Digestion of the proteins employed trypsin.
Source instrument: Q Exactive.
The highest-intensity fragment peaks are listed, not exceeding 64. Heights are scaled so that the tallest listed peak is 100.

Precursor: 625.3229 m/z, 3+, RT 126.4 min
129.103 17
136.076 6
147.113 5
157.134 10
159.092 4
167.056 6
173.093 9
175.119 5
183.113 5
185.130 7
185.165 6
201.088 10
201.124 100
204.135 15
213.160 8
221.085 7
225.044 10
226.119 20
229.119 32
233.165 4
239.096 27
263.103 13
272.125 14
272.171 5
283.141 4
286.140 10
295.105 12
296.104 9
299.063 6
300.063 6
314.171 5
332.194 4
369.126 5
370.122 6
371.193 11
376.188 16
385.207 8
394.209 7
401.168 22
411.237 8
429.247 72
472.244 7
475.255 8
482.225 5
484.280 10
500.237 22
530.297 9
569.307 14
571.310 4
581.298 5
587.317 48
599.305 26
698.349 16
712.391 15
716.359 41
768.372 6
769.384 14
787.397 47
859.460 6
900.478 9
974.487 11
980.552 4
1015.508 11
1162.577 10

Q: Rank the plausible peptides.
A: DLGDVVLFDIAEGTPQGK
Reliability: almost certain
Lower-ranked matches: n/a

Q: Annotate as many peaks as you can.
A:
129.103  y1-H2O
147.113  y1
157.134  IA-CO internal
173.093  AE-CO internal
185.130  IA internal
185.165  VL-CO internal
201.088  AE internal
201.124  a2
204.135  y2
213.160  VL internal
226.119  PQ internal
229.119  b2
263.103  FD internal
272.125  GDV internal
283.141  PQG internal
286.140  b3
314.171  DVV internal
332.194  y3
371.193  GDVV internal
376.188  LFD internal
385.207  LGDV internal
401.168  b4
411.237  y4-H2O
429.247  y4
472.244  a5
475.255  VLFD internal
482.225  b5-H2O
500.237  b5
530.297  y5
569.307  y6-H2O
571.310  a6
581.298  b6-H2O
587.317  y6
599.305  b6
698.349  y7-H2O
712.391  b7
716.359  y7
769.384  y8-H2O
787.397  y8
859.460  b8
900.478  y9
974.487  b9
1015.508  y10
1162.577  y11

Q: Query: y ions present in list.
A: y1, y2, y3, y4, y5, y6, y7, y8, y9, y10 and y11.